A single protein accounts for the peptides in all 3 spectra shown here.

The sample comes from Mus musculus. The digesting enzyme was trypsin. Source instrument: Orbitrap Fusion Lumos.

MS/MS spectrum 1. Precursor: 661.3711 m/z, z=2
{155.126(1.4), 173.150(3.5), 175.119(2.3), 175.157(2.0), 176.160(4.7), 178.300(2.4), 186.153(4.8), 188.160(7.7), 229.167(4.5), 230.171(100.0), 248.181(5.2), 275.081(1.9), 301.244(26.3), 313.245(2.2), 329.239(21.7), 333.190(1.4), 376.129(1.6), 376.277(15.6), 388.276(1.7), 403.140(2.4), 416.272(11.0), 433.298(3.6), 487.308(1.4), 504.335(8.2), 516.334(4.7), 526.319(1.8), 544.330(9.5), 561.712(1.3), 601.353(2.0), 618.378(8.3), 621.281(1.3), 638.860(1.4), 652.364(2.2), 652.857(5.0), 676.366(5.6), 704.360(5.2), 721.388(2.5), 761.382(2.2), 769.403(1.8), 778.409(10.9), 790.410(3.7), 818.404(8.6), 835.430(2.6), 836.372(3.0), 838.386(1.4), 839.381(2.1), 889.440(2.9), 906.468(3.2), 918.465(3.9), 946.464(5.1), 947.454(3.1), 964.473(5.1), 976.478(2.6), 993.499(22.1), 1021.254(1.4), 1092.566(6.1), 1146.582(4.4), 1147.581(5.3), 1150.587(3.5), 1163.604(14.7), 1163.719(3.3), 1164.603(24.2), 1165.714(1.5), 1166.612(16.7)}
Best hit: (tmt)-VSQC(cam)NQK(tmt), 0.99
Interpreted peaks:
m/z 230.17: tag ion
m/z 275.08: int C(cam)N
m/z 301.24: a(1)
m/z 329.24: b(1)
m/z 376.13: int SQC(cam)
m/z 376.28: y(1)
m/z 388.28: a(2)
m/z 403.14: int QC(cam)N
m/z 416.27: b(2)
m/z 487.31: y(2)-NH3
m/z 504.34: y(2)
m/z 516.33: a(3)
m/z 526.32: b(3)-H2O
m/z 544.33: b(3)
m/z 601.35: y(3)-NH3
m/z 618.38: y(3)
m/z 652.36: parent-H2O²⁺
m/z 652.86: parent-NH3²⁺
m/z 676.37: a(4)
m/z 704.36: b(4)
m/z 761.38: y(4)-NH3
m/z 778.41: y(4)
m/z 790.41: a(5)
m/z 818.40: b(5)
m/z 889.44: y(5)-NH3
m/z 906.47: y(5)
m/z 918.47: a(6)
m/z 946.46: b(6)
m/z 976.48: y(6)-NH3
m/z 993.50: y(6)

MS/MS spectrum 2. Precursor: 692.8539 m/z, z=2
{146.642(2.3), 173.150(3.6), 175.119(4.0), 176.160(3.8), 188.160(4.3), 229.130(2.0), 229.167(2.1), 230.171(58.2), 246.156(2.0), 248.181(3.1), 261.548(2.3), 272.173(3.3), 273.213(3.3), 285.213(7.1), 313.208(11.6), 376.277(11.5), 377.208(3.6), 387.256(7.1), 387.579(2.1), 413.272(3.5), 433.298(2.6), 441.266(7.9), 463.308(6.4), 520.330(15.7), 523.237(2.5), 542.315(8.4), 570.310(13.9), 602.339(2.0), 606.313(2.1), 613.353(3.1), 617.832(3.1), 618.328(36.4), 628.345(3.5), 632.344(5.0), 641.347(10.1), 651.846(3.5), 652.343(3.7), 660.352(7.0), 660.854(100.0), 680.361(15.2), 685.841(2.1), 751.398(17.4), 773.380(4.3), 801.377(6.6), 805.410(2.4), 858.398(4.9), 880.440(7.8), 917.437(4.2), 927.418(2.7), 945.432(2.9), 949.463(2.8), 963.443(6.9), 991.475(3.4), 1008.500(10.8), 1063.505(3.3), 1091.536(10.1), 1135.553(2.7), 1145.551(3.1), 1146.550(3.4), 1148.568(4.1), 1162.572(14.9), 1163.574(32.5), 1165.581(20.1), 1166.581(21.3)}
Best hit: (tmt)-M(ox)QEAC(cam)GSK(tmt), 0.99
Interpreted peaks:
m/z 230.17: tag ion
m/z 376.28: y(1)
m/z 377.21: b(1)
m/z 441.27: b(2)-CH4SO
m/z 463.31: y(2)
m/z 520.33: y(3)
m/z 570.31: b(3)-CH4SO
m/z 606.31: a(3)
m/z 641.35: b(4)-CH4SO
m/z 660.85: parent-CH4SO²⁺
m/z 680.36: y(4)
m/z 751.40: y(5)
m/z 801.38: b(5)-CH4SO
m/z 858.40: b(6)-CH4SO
m/z 880.44: y(6)
m/z 945.43: b(7)-CH4SO
m/z 991.48: y(7)-NH3
m/z 1008.50: y(7)

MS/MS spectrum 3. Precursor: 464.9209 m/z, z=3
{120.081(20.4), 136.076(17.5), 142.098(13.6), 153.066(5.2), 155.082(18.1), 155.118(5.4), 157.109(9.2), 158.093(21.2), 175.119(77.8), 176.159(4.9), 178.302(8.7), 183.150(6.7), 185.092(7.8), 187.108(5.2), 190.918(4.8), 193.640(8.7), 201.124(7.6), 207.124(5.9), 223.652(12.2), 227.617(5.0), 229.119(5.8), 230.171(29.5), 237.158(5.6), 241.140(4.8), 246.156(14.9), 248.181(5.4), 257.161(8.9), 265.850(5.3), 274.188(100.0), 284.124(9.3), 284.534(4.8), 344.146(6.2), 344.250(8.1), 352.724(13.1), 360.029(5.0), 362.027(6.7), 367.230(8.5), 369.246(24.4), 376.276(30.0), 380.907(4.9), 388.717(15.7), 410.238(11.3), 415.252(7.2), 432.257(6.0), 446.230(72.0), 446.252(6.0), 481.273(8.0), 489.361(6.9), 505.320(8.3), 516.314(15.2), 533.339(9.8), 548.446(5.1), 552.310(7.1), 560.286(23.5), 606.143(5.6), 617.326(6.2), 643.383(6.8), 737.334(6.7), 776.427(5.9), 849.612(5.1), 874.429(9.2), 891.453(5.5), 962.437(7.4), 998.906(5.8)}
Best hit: (tmt)-RFQDDLDVR, 0.99
Interpreted peaks:
m/z 120.08: immonium F
m/z 157.11: y(1)-H2O
m/z 158.09: y(1)-NH3
m/z 175.12: y(1)
m/z 193.64: b(1)²⁺
m/z 201.12: int DL-CO
m/z 229.12: int DL
m/z 230.17: tag ion
m/z 257.16: y(2)-NH3
m/z 274.19: y(2)
m/z 344.15: int DDL
m/z 388.72: b(4)²⁺
m/z 446.23: b(5)²⁺
m/z 516.31: b(2)-NH3
m/z 533.34: b(2)
m/z 560.29: b(7)²⁺
m/z 617.33: y(5)
m/z 643.38: b(3)-H2O
m/z 776.43: b(4)
m/z 874.43: b(5)-NH3
m/z 891.45: b(5)

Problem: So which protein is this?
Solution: Ras GTPase-activating protein 3 (Rasa3, Q60790).

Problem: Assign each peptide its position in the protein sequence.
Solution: RFQDDLDVR (466-474), VSQCNQK (675-681), MQEACGSK (747-754).

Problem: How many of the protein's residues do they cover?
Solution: 24 of 834 residues covered (3%).